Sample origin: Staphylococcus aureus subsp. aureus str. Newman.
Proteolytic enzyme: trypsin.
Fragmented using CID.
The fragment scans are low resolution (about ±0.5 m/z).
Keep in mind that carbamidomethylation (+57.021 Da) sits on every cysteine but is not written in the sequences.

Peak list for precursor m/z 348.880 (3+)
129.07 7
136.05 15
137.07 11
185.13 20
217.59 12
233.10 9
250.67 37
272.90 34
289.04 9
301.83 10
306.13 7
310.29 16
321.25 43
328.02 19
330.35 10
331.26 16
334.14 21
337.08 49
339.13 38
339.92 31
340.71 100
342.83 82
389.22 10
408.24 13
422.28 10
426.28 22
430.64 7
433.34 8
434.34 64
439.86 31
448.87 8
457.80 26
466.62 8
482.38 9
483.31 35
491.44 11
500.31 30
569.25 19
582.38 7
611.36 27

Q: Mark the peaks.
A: 185.13 (y1) | 321.25 (y2) | 434.34 (y3) | 310.29 (y5++) | 389.22 (y7++) | 439.86 (y8++) | 339.13 (b3) | 426.28 (b4) | 483.31 (b5) | 611.36 (b6) | 306.13 (b6++) | 408.24 (b4-H2O) | 233.10 (b5-H2O++) | 342.83 (prec-H2O+++)

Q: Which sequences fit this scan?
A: R[Label:13C(6)15N(4)]TASGQLK[Label:13C(6)15N(2)]R[Label:13C(6)15N(4)]
Chance of being right: 99%